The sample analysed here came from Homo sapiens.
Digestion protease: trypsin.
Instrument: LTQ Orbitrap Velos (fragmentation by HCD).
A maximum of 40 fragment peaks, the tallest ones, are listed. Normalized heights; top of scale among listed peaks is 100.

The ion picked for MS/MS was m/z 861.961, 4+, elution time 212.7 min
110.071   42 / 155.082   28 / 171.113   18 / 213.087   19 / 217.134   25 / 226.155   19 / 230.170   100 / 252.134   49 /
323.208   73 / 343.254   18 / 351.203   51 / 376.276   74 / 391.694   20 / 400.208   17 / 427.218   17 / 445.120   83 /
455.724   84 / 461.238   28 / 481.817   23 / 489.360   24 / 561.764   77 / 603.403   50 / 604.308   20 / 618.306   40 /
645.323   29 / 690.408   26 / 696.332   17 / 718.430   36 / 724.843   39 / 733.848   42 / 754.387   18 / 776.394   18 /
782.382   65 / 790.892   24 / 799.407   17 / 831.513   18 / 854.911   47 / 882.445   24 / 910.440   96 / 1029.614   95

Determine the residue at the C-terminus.
Lysine, written K.

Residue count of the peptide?
Length: 28 residues.

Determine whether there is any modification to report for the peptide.
Yes. Present: a TMT 6/10/11-plex tag on the N-terminus, carbamidomethylation on C2 and a TMT 6/10/11-plex tag on K28.

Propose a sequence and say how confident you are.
{"(+229.16)-AC(+57.02)PSHQPDISSGLELPFPPGVPTLDNIK(+229.16)": "near certain"}

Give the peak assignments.
cleaved tag: 230.170
b6: 910.440
y7: 1029.614
b6^2: 455.724
b8^2: 561.764
y1: 376.276
b5: 782.382
y4-NH3^2: 351.203
y3: 603.403
int PPG: 252.134
b14^2: 854.911
imm(H): 110.071
b12^2: 733.848
b9^2: 618.306
b12-H2O^2: 724.843
y4: 718.430
b4: 645.323
int PG: 155.082
b2: 461.238
y11^2: 690.408
y2: 489.360
a6: 882.445
b5^2: 391.694
int PD: 213.087
y5: 831.513
int GL: 171.113
a5: 754.387
b11-H2O^2: 696.332
int PTLD: 427.218

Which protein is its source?
Extracellular matrix protein 1 (ECM1, Q16610), residues 283 to 310.